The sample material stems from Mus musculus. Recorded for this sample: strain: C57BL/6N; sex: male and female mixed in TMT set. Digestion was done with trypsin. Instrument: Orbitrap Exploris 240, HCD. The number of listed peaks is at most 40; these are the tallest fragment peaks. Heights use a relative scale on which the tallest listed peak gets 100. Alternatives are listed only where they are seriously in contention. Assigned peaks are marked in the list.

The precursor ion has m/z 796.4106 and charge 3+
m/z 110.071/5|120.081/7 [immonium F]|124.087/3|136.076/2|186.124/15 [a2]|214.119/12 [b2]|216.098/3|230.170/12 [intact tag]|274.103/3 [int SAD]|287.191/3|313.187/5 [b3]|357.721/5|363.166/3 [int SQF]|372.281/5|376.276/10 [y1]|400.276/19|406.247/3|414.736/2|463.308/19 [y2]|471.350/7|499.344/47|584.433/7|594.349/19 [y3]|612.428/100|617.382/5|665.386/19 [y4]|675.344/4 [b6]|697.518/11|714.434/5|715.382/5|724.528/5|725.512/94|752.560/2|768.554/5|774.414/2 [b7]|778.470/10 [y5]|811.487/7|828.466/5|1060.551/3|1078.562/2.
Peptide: NVVSQFVSSMSASADVLAMSK(tmt)
Certainty: fairly confident, 90%
Modifications: a TMT 6/10/11-plex tag on K21; Molecular formula: C99[13C]4H172N25[15N]O34S2; Monoisotopic mass: 2386.2075 Da; Mass error: +1.0 ppm; Share of listed intensity explained: 28%; Source protein: Cytochrome b-c1 complex subunit Rieske, mitochondrial (Uqcrfs1, Q9CR68); Taxon: Mus musculus; Precursor neutral mass: 2386.210 Da